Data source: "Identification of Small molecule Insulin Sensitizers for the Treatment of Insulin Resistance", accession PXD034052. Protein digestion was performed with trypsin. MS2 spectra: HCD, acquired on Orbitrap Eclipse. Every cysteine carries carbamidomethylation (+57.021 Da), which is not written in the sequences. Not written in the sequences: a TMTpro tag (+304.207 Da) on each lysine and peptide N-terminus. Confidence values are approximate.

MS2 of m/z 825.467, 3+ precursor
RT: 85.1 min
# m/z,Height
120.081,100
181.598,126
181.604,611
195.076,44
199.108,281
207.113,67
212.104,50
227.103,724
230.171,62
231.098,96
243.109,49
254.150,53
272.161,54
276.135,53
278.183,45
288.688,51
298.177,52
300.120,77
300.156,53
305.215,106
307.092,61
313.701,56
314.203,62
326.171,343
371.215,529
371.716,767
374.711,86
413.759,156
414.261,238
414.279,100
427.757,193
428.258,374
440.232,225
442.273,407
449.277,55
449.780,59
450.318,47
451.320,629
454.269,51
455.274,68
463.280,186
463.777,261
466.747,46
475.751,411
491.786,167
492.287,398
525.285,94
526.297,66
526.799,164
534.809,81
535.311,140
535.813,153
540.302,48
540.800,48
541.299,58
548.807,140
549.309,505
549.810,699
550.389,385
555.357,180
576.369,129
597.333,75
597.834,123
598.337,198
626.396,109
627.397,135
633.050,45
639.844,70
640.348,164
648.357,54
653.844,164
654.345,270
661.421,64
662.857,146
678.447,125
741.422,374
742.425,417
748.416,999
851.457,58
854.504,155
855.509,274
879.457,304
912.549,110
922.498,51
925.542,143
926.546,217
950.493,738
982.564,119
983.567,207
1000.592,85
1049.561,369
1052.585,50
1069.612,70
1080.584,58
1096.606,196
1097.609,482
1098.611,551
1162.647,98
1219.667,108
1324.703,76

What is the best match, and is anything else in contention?
GTIGDMAVLGITESFQVK
Match confidence: 99%

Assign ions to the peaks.
120.081 F immonium, 254.150 int. TIG-H2O, 272.161 int. TIG, 305.215 whole tag, 451.320 y1, 463.280 b2, 550.389 y2, 576.369 b3, 648.357 y9-NH3(2+), 661.421 y3-NH3, 678.447 y3, 748.416 b5, 851.457 a6, 879.457 b6, 912.549 y5, 922.498 a7, 950.493 b7, 1049.561 b8, 1162.647 b9, 1219.667 b10

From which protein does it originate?
T-complex protein 1 subunit beta (Cct2, P80314), residues 483 to 500.

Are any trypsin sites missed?
No.